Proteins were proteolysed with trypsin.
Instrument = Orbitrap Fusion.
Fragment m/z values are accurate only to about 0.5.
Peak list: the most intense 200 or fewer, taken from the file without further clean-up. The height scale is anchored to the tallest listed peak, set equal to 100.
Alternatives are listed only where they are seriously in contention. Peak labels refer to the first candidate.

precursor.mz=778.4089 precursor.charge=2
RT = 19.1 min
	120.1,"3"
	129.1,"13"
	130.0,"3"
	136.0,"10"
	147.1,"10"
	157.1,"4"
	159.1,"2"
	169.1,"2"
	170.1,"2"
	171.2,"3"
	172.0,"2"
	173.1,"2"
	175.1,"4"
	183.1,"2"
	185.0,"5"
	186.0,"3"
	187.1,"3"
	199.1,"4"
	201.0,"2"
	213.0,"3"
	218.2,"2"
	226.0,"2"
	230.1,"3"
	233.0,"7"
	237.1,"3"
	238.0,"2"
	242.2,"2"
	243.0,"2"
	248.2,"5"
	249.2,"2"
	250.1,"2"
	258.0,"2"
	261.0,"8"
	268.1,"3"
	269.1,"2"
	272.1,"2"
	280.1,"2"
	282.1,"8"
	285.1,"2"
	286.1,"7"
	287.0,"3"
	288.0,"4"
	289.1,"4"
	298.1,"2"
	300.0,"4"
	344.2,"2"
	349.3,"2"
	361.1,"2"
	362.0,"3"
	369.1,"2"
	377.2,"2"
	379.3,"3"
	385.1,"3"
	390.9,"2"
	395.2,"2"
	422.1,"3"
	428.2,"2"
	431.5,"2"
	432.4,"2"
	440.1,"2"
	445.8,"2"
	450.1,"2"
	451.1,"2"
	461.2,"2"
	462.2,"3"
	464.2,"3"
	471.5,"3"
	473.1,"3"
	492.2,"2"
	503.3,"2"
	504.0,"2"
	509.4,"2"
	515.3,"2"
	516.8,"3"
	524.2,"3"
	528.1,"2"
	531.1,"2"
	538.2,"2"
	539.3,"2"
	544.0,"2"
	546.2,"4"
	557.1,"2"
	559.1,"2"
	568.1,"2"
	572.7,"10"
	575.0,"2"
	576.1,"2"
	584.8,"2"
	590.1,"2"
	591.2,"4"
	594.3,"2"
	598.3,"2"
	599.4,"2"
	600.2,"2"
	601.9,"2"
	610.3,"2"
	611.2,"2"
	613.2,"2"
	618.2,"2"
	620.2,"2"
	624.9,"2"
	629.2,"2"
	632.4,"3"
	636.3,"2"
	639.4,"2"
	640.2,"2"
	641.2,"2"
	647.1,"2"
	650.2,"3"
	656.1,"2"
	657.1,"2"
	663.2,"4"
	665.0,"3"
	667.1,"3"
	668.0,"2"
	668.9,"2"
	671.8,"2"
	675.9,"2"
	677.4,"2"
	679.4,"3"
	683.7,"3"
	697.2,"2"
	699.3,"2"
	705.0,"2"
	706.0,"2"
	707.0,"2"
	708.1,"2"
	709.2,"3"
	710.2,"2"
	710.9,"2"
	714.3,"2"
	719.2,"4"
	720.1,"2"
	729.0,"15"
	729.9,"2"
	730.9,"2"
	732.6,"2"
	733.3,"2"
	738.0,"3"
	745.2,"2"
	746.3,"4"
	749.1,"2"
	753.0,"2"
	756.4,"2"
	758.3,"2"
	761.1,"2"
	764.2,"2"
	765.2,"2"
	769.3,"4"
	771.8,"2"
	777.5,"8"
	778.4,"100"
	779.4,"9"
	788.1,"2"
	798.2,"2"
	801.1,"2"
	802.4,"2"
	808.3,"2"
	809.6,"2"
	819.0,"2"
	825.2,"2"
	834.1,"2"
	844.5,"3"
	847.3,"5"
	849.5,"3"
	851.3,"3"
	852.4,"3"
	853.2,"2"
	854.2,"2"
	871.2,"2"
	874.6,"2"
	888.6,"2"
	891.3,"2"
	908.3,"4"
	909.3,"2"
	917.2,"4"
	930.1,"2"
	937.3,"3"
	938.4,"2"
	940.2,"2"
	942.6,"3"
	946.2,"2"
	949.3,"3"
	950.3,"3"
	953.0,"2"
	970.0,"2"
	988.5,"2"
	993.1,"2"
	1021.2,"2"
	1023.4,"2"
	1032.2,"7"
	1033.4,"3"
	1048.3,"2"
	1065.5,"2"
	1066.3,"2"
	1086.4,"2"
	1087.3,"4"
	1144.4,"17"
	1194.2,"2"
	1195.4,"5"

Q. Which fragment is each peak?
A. y_1+ (147.1), y_2+ (248.2), y_3+ (361.1), y_4+ (524.2), y_7+ (825.2), b_4+ (504.0), b_5+ (618.2), b_9+ (1032.2), b_10+ (1195.4), y_1-H2O+ (129.1), b_2-H2O+ (233.0), b_5-H2O+ (600.2), prec-H2O++ (769.3), Imm-Y (136.0), b_9+ 13C (1033.4)

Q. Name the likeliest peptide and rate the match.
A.
  SYRPNISVDYITK (99%)